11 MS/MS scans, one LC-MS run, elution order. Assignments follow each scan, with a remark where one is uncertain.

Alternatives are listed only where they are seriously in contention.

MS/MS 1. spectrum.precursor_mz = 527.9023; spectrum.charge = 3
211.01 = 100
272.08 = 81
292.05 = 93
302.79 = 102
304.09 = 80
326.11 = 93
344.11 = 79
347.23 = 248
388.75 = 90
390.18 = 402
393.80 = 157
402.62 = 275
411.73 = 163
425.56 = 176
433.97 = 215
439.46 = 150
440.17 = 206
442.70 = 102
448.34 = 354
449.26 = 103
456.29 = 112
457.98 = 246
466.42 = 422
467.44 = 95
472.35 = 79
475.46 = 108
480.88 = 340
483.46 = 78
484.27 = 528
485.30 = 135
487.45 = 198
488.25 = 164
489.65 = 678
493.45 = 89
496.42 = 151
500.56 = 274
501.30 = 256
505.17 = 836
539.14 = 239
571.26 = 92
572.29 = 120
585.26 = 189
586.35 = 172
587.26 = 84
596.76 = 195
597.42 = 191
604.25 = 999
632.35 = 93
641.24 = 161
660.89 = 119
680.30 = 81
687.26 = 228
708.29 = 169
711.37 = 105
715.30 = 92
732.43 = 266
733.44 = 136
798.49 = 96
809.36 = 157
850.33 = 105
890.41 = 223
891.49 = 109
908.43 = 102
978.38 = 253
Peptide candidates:
  NRDEGS(fo)YQVDQSR | moderate, 65%
  (fo)-NRDEGSYQVDQSR | very weak, 15%
Too few site-determining ions to place the modification firmly.
Fragment assignments (first sequence): 390.18 y3 +QSR | 505.17 y4 +D | 604.25 y5 +V | 302.79 y5 2+ | 732.43 y6 +Q | 448.34 y7 2+ +Y | 572.29 b5 | 687.26 b6 +S(fo) | 344.11 b6 2+ | 850.33 b7 +Y | 425.56 b7 2+ | 978.38 b8 +Q | 489.65 b8 2+ | 539.14 b9 2+ +V | 596.76 b10 2+ +D | 660.89 b11 2+ +Q | 480.88 b8-H2O 2+ | 733.44 y6 iso1

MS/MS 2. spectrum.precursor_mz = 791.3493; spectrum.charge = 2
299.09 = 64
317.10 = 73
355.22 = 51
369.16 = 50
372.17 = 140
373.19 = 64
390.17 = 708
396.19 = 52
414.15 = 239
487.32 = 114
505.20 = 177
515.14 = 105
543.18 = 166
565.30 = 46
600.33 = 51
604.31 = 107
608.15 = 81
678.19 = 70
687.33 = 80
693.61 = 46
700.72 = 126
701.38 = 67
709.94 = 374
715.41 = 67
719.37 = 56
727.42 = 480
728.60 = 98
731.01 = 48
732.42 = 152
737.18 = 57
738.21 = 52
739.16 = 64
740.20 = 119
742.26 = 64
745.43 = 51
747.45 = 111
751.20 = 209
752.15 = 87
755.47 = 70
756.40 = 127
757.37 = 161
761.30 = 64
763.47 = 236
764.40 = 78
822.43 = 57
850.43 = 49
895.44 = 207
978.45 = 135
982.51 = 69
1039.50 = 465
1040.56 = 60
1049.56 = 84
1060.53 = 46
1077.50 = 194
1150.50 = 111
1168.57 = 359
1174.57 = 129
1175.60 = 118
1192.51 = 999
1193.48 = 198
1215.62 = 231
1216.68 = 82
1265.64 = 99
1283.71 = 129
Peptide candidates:
  (fo)-NRDEGSYQVDQSR | strong, 85%
Fragment assignments: 390.17 y3 +QSR | 505.20 y4 +D | 604.31 y5 +V | 732.42 y6 +Q | 895.44 y7 +Y | 982.51 y8 +S | 1039.50 y9 +G | 1168.57 y10 +E | 1283.71 y11 +D | 299.09 b2 +(fo)-NR | 414.15 b3 +D | 543.18 b4 +E | 600.33 b5 +G | 687.33 b6 +S | 850.43 b7 +Y | 978.45 b8 +Q | 1077.50 b9 +V | 1192.51 b10 +D | 372.17 y3-H2O | 487.32 y4-H2O | 715.41 y6-NH3 | 1150.50 y10-H2O | 1265.64 y11-H2O | 396.19 b3-H2O | 1060.53 b9-NH3 | 1174.57 b10-H2O | 822.43 a7 | 1040.56 y9 iso1 | 1175.60 b10-H2O iso1 | 1193.48 b10 iso1

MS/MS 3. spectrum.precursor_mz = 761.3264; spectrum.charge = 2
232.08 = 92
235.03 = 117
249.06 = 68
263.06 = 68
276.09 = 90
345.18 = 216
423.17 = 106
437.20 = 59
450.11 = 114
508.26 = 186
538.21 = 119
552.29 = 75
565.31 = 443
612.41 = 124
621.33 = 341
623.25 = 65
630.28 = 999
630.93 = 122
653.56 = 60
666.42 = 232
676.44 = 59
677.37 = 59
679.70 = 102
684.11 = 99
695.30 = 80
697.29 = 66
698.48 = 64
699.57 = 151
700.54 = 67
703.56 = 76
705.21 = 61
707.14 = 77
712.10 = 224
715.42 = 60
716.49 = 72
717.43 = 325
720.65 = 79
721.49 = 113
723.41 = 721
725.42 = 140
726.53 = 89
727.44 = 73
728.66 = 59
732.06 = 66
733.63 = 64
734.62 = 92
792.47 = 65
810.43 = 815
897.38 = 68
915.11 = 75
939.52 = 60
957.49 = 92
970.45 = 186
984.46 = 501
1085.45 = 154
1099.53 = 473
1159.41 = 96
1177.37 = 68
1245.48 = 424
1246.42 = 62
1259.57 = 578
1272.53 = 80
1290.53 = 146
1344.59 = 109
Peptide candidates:
  YVC(cam)DC(pam)SGTGYLGR | strong, 90%
Fragment assignments: 232.08 y2 +GR | 345.18 y3 +L | 508.26 y4 +Y | 565.31 y5 +G | 666.42 y6 +T | 723.41 y7 +G | 810.43 y8 +S | 984.46 y9 +C(pam) | 1099.53 y10 +D | 1259.57 y11 +C(cam) | 630.28 y11 2+ | 679.70 y12 2+ +V | 263.06 b2 +YV | 423.17 b3 +C(cam) | 538.21 b4 +D | 957.49 b8 | 1177.37 b10 +GY | 1290.53 b11 +L | 792.47 y8-H2O | 621.33 y11-H2O 2+ | 1159.41 b10-H2O | 1272.53 b11-H2O | 235.03 a2

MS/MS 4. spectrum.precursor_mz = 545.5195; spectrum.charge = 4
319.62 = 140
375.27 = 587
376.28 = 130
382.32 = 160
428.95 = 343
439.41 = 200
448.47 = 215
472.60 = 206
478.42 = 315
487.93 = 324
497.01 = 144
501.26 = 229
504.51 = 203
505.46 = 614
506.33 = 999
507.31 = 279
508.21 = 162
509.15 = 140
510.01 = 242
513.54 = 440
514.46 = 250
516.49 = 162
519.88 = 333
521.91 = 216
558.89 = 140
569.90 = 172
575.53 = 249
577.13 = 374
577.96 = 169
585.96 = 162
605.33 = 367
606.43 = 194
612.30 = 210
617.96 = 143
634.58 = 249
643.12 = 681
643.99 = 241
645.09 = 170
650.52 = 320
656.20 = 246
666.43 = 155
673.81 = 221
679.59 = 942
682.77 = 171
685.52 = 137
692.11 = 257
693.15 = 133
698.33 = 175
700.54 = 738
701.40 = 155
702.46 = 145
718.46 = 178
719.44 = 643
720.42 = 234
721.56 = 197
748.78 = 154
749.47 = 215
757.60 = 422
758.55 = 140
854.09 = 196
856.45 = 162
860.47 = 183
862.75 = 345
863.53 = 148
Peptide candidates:
  GS(-h2o)SNKPLNDNQWHNVMISR | weak, 40%
  GSS(-h2o)NKPLNDNQWHNVMISR | weak, 40%
Too few site-determining ions to place the modification firmly.
Fragment assignments (first sequence): 375.27 y3 +ISR | 506.33 y4 +M | 605.33 y5 +V | 719.44 y6 +N | 856.45 y7 +H | 585.96 y9 2+ +QW | 643.12 y10 2+ +N | 700.54 y11 2+ +D | 757.60 y12 2+ +N | 862.75 y14 2+ +PL | 666.43 b7 | 448.47 b9 2+ +ND | 487.93 b13 3+ | 428.95 y7 2+ or y10 3+ | 505.46 b10 2+ or y12 3+ | 376.28 y3 iso1 | 507.31 y4 iso1 | 606.43 y5 iso1 | 720.42 y6 iso1

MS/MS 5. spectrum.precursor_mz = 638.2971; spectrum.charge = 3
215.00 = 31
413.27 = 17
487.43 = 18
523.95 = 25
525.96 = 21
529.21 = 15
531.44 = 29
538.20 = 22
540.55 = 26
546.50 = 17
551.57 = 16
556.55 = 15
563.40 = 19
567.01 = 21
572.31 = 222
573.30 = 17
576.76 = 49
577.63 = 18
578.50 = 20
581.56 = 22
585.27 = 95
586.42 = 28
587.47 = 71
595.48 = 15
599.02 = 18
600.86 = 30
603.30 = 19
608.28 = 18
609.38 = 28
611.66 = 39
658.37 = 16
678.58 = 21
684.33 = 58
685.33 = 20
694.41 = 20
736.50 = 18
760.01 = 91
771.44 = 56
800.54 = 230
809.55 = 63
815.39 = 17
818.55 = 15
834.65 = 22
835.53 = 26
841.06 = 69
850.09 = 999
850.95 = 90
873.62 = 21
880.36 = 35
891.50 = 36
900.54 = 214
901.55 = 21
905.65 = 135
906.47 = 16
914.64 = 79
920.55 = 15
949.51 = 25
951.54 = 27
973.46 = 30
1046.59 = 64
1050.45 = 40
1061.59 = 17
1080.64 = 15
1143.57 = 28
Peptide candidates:
  LTVDD(-h2o)DVAEGTMVGDHTR | very weak, 30%
  LTVD(-h2o)DDVAEGTMVGDHTR | very weak, 30%
  LTVDDD(-h2o)VAEGTMVGDHTR | very weak, 25%
Too few site-determining ions to place the modification firmly.
Fragment assignments (first sequence): 585.27 y5 | 973.46 y9 | 587.47 y11 2+ +AE | 694.41 y13 2+ +DV | 800.54 y15 2+ +DD(-h2o) | 850.09 y16 2+ +V | 900.54 y17 2+ +T | 215.00 b2 +LT | 586.42 y5 iso1

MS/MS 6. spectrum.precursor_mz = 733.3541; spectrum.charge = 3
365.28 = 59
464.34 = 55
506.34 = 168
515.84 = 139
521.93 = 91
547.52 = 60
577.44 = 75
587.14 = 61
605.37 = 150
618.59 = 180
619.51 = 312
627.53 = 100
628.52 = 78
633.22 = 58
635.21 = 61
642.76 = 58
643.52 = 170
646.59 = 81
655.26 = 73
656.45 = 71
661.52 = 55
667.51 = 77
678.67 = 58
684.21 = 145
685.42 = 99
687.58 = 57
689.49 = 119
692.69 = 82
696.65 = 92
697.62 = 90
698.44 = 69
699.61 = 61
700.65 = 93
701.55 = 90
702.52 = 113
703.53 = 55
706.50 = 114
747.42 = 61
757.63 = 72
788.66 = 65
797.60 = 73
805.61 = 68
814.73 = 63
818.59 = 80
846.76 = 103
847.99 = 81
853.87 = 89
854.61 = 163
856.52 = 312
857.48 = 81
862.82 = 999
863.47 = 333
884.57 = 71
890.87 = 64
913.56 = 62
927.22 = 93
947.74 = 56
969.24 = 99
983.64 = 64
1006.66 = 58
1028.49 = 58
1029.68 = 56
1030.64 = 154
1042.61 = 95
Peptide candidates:
  GSSNKPLNDN(deam)QWHNVMISR | weak, 60%
  GSSNKPLN(deam)DNQWHNVMISR | very weak, 20%
  GSSNKPLNDNQ(deam)WHNVMISR | very weak, 10%
Too few site-determining ions to place the modification firmly.
Fragment assignments (first sequence): 506.34 y4 | 605.37 y5 +V | 856.52 y7 +HN | 1042.61 y8 +W | 521.93 y8 2+ | 643.52 y10 2+ +N(deam)Q | 862.82 y14 2+ | 927.22 y15 2+ +K | 618.59 y15 3+ | 913.56 b9 | 1028.49 b10 +N(deam) | 797.60 b14 2+ | 969.24 b17 2+ +VMI | 646.59 b17 3+ | 857.48 y7 iso1

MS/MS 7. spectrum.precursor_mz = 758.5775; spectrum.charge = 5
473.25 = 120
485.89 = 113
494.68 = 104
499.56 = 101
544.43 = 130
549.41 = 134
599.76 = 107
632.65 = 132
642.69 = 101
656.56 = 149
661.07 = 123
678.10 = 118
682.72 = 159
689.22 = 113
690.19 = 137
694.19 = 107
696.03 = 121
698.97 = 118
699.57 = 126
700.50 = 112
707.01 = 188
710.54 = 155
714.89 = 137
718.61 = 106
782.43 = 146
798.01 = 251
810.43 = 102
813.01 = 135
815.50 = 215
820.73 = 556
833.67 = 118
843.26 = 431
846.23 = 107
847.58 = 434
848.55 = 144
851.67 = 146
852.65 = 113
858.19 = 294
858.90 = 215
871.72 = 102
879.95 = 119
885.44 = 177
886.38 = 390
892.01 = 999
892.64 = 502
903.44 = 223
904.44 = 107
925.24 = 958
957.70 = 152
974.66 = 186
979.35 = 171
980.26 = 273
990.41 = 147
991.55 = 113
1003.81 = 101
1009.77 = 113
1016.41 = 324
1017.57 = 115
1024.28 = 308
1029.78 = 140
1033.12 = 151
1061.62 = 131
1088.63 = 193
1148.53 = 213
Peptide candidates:
  SPSDRDSASIVTIDAHAPHHPVVHLSAGSTPWEWK isolated at M+1 | very strong, 99%
Fragment assignments: 846.23 y6 | 990.41 y8 +GS | 1061.62 y9 +A | 1148.53 y10 +S | 847.58 y15 2+ | 1033.12 y18 2+ +PHH | 820.73 y22 3+ | 892.01 y24 3+ +TI | 925.24 y25 3+ +V | 903.44 b9 | 1016.41 b10 +I | 843.26 b24 3+ | 904.44 b9 iso1 | 991.55 y8 iso1 | 1017.57 b10 iso1

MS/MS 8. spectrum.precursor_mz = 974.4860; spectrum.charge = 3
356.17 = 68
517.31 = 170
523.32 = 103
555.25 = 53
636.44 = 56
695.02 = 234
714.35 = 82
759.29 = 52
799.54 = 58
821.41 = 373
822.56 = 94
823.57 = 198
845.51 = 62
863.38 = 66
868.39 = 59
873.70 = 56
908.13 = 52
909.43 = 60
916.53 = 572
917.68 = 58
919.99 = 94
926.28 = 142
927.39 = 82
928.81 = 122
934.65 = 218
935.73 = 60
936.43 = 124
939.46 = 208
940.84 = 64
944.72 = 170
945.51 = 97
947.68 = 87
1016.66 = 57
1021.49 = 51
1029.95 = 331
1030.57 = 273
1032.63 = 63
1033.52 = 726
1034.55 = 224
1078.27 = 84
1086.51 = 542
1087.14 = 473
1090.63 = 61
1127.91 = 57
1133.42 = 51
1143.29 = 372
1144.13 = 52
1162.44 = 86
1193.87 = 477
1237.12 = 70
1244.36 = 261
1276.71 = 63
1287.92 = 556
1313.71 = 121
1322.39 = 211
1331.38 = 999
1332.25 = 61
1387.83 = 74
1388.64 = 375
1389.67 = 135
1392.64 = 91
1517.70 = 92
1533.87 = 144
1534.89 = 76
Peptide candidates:
  M(ox)LSSTTILVQWKEPEEPN(deam)GQIQGYR | strong, 95%
Fragment assignments: 523.32 y4 | 636.44 y5 +I | 821.41 y7 +GQ | 936.43 y8 +N(deam) | 1033.52 y9 +P | 517.31 y9 2+ | 1162.44 y10 +E | 1388.64 y12 +PE | 695.02 y12 2+ | 1517.70 y13 +E | 759.29 y13 2+ | 823.57 y14 2+ +K | 916.53 y15 2+ +W | 1029.95 y17 2+ +VQ | 1086.51 y18 2+ +L | 1143.29 y19 2+ +I | 1193.87 y20 2+ +T | 1244.36 y21 2+ +T | 1287.92 y22 2+ +S | 1331.38 y23 2+ +S | 1387.83 y24 2+ +L | 863.38 b8 | 1090.63 b10 +VQ | 1276.71 b11 +W | 1533.87 b13 +KE | 1322.39 y23-H2O 2+ | 845.51 b8-H2O | 822.56 y7 iso1 | 1034.55 y9 iso1 | 1389.67 y12 iso1 | 1534.89 b13 iso1

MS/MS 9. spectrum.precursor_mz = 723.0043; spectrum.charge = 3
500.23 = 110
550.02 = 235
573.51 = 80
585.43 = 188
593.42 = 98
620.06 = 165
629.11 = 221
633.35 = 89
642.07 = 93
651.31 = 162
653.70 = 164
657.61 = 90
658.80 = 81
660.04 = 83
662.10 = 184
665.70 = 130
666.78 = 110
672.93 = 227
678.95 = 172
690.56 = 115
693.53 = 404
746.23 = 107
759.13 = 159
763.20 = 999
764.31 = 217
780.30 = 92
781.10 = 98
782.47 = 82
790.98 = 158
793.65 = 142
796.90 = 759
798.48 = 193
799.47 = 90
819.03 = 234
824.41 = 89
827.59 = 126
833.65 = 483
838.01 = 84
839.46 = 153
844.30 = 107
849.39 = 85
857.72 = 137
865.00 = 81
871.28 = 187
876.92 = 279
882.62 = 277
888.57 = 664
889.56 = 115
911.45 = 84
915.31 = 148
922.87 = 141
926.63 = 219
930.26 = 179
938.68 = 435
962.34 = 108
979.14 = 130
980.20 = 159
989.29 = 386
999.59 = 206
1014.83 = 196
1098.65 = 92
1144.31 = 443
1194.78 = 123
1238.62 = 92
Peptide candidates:
  TPVDQTGVSGGVASFIC(cam)QATGD | strong, 90%
Fragment assignments: 651.31 y6 | 911.45 y8 +FI | 798.48 b8 | 999.59 b11 +SGG | 500.23 b11 2+ | 1098.65 b12 +V | 550.02 b12 2+ | 585.43 b13 2+ +A | 629.11 b14 2+ +S | 759.13 b16 2+ +FI | 938.68 b19 2+ +C(cam)QA | 989.29 b20 2+ +T | 693.53 b15-H2O 2+ | 799.47 b8 iso1

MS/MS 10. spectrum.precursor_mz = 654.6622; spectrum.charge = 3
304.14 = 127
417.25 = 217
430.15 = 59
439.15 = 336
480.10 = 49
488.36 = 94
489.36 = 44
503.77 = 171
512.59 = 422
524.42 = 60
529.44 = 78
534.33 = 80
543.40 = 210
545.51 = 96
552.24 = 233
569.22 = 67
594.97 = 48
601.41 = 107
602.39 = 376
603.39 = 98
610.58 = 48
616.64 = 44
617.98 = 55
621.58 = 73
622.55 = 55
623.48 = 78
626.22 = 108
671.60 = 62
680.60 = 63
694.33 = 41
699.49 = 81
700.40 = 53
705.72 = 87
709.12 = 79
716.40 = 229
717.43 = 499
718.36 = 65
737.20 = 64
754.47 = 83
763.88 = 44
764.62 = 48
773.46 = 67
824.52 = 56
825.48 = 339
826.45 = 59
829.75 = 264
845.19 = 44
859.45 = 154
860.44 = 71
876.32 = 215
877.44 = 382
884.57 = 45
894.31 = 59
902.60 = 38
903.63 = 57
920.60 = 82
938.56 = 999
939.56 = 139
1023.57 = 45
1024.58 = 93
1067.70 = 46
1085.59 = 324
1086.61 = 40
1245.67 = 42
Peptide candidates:
  LPDLISDALFC(cam)N(deam)GQIER | very strong, 98%
Fragment assignments: 304.14 y2 +ER | 417.25 y3 +I | 545.51 y4 +Q | 602.39 y5 +G | 717.43 y6 +N(deam) | 877.44 y7 +C(cam) | 1024.58 y8 +F | 512.59 y8 2+ | 569.22 y9 2+ +L | 705.72 y12 2+ +SDA | 876.32 y15 2+ +DLI | 552.24 b5 | 754.47 b7 +SD | 825.48 b8 +A | 938.56 b9 +L | 1085.59 b10 +F | 543.40 b10 2+ | 1245.67 b11 +C(cam) | 623.48 b11 2+ | 773.46 b14 2+ +N(deam)GQ | 829.75 b15 2+ +I | 859.45 y7-H2O | 503.77 y8-H2O 2+ | 920.60 b9-H2O | 1067.70 b10-H2O | 524.42 a5 | 439.15 b4 or y7 2+ | 603.39 y5 iso1 | 718.36 y6 iso1 | 826.45 b8 iso1 | 939.56 b9 iso1 | 1086.61 b10 iso1

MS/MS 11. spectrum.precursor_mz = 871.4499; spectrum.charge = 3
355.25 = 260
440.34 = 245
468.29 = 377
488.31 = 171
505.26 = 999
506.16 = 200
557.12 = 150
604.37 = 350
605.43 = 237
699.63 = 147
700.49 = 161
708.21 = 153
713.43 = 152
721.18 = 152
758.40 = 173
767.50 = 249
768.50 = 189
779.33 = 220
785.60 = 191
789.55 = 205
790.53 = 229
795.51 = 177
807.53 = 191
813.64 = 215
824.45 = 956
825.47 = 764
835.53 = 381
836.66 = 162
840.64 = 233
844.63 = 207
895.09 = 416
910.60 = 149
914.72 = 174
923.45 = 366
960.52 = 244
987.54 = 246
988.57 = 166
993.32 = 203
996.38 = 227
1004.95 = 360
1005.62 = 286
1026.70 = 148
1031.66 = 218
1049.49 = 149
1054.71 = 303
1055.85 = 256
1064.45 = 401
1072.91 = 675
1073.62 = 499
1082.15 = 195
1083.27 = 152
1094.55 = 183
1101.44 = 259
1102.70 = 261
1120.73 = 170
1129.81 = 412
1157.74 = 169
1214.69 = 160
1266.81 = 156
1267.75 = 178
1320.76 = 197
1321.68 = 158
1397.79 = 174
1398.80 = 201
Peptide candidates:
  AGLILPTELWTAMLN(deam)YGYVGC(cam)IR | strong, 85%
Fragment assignments: 505.26 y4 | 604.37 y5 +V | 824.45 y7 +GY | 987.54 y8 +Y | 1072.91 y18 2+ | 1129.81 y19 2+ +L | 355.25 b4 | 468.29 b5 +L | 795.51 b8 +PTE | 1094.55 b10 +LW | 1266.81 b12 +TA | 1397.79 b13 +M | 699.63 b13 2+ | 813.64 b15 2+ +LN(deam) | 895.09 b16 2+ +Y | 923.45 b17 2+ +G | 1004.95 b18 2+ +Y | 1054.71 b19 2+ +V | 488.31 y4-NH3 | 1120.73 y19-H2O 2+ | 914.72 b17-H2O 2+ | 440.34 a5 | 767.50 y6 or a8 | 506.16 y4 iso1 | 988.57 y8 iso1

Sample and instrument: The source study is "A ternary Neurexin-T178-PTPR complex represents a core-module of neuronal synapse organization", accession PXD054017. The study's record names Mus musculus and Rattus norvegicus. Conditions of this sample: material: brain membrane fraction; treatment: affinity purification with anti-NRX1-3; method: Orbitrap Elite, CID top10. The protease used was trypsin. The experiment used CID for fragmentation. Fragment m/z values are accurate only to about 0.5.